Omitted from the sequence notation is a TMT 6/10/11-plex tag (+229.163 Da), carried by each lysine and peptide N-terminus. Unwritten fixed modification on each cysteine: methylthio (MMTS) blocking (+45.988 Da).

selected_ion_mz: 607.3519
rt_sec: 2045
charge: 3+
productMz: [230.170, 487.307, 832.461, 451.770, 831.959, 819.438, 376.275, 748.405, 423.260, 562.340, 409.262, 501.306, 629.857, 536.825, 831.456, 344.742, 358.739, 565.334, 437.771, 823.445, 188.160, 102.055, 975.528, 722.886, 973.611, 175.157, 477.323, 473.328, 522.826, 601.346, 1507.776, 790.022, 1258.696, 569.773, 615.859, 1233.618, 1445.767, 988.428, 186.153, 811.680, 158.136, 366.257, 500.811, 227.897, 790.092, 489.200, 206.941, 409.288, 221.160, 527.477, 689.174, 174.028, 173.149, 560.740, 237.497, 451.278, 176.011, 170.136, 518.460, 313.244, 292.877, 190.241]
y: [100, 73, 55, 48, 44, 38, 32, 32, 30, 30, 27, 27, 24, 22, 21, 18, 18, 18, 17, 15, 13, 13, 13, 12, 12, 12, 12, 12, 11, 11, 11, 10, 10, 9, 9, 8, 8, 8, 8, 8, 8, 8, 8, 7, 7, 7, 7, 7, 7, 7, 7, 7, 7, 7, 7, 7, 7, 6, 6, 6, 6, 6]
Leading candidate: KEEGVAGEGEK [99%]
Chemical formula: C70[13C]12H137N16[15N]3O26
Share of listed intensity explained: 53%
Backbone bonds with an ion: 9 of 10
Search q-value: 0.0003
From protein: Polysaccharide biosynthesis domain-containing protein (PBDC1, G1SEQ2)
Precursor neutral mass: 1819.034 Da
Order not fixed by the main ion series: G9-E10
Fragment ions: 376.275 is y1; 562.340 is y3; 748.405 is y5; 819.438 is y6; 975.528 is y8; 1233.618 is y10; 358.739 is b2^2+; 423.260 is b3^2+; 451.770 is b4^2+; 501.306 is b5^2+; 536.825 is b6^2+; 565.334 is b7^2+; 1258.696 is b8; 629.857 is b8^2+; 722.886 is b10^2+; 487.307 is y2-18; 601.346 is precursor-18^3+; 102.055 is immonium E; 230.170 is intact tag

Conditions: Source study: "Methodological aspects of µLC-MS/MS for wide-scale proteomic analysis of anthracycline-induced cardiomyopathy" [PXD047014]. Sample origin: Oryctolagus cuniculus. Sample details: strain: New Zealand White; material: left ventricular myocardium; tmt channels: daunorubicin-treated and saline control, 3 animals each. Protein cleavage by trypsin. MS/MS on Q Exactive, fragmentation by HCD.